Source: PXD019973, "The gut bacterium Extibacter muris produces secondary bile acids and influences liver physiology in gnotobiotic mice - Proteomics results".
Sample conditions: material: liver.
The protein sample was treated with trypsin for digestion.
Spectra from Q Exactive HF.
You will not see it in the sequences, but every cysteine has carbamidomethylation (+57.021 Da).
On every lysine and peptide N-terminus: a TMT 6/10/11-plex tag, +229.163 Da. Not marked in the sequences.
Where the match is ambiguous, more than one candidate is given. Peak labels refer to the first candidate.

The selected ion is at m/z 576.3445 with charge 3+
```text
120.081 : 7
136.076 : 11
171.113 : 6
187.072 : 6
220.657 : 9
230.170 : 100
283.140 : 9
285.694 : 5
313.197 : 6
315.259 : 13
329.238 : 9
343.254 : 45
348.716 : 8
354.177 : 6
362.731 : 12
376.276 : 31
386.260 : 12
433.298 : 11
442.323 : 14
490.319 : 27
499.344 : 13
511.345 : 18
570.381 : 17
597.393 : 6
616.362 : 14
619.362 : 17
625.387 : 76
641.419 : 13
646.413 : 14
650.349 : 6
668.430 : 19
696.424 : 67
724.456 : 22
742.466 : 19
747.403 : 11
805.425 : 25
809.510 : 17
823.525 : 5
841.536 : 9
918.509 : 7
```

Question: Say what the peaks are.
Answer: y1 376.276, y2 490.319, y3 619.362, y5 805.425, y6 918.509, b1 343.254, b3 511.345, b4 625.387, b5 696.424, b6 809.510, a1 315.259, a4 597.393, a5 668.430, internal LG 171.113, internal GE 187.072, internal PAN 283.140, internal PANA 354.177, whole tag 230.170

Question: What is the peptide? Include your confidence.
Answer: LPANALLGEENK - confident